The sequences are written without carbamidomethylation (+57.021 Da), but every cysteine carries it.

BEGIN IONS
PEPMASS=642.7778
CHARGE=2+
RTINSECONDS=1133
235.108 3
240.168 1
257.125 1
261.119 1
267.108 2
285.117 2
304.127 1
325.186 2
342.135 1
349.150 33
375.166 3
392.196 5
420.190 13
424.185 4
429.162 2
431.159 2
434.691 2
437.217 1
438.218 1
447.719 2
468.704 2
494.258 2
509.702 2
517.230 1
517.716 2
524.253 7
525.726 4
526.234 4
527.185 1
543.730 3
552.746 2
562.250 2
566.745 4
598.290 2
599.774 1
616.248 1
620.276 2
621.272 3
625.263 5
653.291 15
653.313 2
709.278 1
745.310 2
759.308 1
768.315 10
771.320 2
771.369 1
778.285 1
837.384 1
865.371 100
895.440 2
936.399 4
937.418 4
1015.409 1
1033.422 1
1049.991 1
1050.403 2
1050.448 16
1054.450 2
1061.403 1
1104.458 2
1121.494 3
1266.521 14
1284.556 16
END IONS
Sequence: YANAPDESFDR, probability 0.99
Monoisotopic mass: 1283.5418 Da; Precursor mass error: -0.6 ppm; Share of listed intensity explained: 72%; Backbone bonds with an ion: 8 of 10; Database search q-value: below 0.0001; Protein match: PepS, aminopeptidase (pepS, Q57AB6); Protein positions: 76-86; Taxon: Brucella abortus; Neutral mass: 1283.541 Da
Marked peaks: 437.22 = y3 | 524.25 = y4 | 653.29 = y5 | 768.32 = y6 | 865.37 = y7 | 936.40 = y8 | 468.70 = y8^2 | 1050.45 = y9 | 525.73 = y9^2 | 1121.49 = y10 | 235.11 = b2 | 349.15 = b3 | 420.19 = b4 | 424.19 = y7-H2O^2 | 1033.42 = y9-NH3 | 1104.46 = y10-NH3 | 392.20 = a4 | 1284.56 = prec | 257.13 = int. ANA | 429.16 = int. PDES

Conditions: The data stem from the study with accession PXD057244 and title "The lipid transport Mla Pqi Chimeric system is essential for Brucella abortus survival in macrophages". In terms of species, the sample is from Brucella abortus. Conditions of this sample: material: cell lysate; extract: Strep-tag affinity pull-down of MpcA (MagStrep XT beads). Digestion protease: trypsin. Instrument used: timsTOF Pro.